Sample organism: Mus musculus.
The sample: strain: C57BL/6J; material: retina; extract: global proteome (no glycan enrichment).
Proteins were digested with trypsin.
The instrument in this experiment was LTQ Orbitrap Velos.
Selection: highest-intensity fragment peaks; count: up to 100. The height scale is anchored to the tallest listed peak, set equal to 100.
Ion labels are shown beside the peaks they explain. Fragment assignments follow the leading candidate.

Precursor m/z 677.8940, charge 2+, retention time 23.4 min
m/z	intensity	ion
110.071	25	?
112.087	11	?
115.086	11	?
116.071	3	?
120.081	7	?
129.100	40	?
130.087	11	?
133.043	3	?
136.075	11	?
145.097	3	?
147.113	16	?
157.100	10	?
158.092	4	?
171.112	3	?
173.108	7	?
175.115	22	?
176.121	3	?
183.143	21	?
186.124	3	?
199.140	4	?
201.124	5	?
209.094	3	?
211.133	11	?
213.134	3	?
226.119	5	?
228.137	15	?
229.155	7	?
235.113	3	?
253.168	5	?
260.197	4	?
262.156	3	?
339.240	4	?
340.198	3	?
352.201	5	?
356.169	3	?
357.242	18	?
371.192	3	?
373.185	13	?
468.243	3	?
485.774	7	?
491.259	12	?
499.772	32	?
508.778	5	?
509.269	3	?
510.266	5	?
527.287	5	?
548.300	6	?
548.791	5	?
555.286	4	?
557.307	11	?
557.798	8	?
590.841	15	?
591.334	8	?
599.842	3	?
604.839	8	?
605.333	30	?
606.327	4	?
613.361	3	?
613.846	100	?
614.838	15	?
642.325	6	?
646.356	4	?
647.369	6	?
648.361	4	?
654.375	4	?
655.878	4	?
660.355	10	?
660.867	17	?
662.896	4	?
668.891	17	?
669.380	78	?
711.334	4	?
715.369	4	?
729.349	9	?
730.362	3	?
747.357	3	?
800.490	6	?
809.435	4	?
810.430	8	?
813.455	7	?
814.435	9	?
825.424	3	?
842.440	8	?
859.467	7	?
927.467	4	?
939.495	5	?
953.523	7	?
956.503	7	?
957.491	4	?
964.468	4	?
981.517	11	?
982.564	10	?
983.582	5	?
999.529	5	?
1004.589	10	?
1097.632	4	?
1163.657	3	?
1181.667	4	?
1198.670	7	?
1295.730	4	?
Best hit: no confident match
Precursor neutral mass: 1353.773 Da